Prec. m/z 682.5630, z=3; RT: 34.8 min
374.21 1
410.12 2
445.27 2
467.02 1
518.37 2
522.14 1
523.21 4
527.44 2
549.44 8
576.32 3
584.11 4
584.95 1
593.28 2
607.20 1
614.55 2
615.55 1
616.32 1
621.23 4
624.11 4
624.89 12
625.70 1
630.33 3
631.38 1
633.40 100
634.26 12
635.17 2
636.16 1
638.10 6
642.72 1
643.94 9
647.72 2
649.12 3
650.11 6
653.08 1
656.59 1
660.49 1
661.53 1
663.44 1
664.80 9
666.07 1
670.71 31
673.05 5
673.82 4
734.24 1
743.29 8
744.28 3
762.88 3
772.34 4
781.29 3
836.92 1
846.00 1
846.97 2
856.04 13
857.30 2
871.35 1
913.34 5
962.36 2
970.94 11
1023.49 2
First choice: EPEEGEDDRDS(+79.97)ANGEDDS - confident
Modified residues: phosphorylation on S11; Elemental formula: C73H109N22O45P; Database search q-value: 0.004; From protein: Heterogeneous nuclear ribonucleoproteins C1/C2 (Hnrnpc, Q9Z204); Position in protein: 296-313; Taxon: Mus musculus; Observed mass: 2044.667 Da; Stretches of unproven order: E1-E4, G5-S11, A12-N13, G14-E15
Fragment matches: 621.23 b11-H3PO4^2+; 670.71 b11^2+; 762.88 b13^2+; 772.34 y14-H2O^2+; 781.29 y14^2+; 856.04 b15^2+; 857.30 y8-NH3; 913.34 b16^2+; 970.94 b17^2+

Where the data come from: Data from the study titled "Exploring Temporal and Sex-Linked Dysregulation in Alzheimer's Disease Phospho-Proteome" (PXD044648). Sample origin: Mus musculus. Sample conditions: material: hippocampus; time: 9 months of age; extract: TiO2-enriched phosphopeptides. Protease for the digest: trypsin. Fragment spectra were generated by CID and measured on LTQ Orbitrap Elite. MS2 resolution: low (0.5 m/z tolerance).